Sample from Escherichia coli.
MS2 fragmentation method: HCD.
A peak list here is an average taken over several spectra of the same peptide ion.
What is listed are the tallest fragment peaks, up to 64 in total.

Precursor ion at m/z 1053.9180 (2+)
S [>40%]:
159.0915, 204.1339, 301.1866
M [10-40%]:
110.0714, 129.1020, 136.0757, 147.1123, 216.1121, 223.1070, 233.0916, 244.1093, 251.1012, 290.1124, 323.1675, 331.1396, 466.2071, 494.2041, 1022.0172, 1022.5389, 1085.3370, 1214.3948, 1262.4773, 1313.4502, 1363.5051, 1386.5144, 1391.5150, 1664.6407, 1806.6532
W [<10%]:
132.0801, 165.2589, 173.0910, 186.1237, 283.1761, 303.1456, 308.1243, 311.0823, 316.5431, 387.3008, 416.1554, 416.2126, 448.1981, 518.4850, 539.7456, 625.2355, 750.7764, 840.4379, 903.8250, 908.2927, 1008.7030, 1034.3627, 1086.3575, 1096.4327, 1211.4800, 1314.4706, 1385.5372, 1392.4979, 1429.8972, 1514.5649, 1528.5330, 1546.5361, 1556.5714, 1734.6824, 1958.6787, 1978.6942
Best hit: YSGWVESSDNDEHYDPGK plus a sodium ion in place of a proton (+21.982 Da), site not determined, 0.99
Organism: Escherichia coli
Interpreted peaks:
147.1123 → y1+
204.1339 → y2+
301.1866 → y3+
416.2126 → y4+
1096.4327 → y9+
1211.4800 → y10+
1385.5372 → y12+
1514.5649 → y13+
251.1012 → b2+
308.1243 → b3+
494.2041 → b4+
1262.4773 → b11+
1391.5150 → b12+
1528.5330 → b13+
1806.6532 → b15+
903.8250 → b15++
129.1020 → y1-H2O+
186.1237 → y2-H2O+
283.1761 → y3-H2O+
233.0916 → b2-H2O+
290.1124 → b3-H2O+
223.1070 → a2+
466.2071 → a4+
1363.5051 → a12+
216.1121 → int(GW-CO)
244.1093 → int(GW)
331.1396 → int(SGW)
416.1554 → int(HYD)
110.0714 → H immonium
136.0757 → Y immonium
159.0915 → W immonium
1392.4979 → b12+ M+1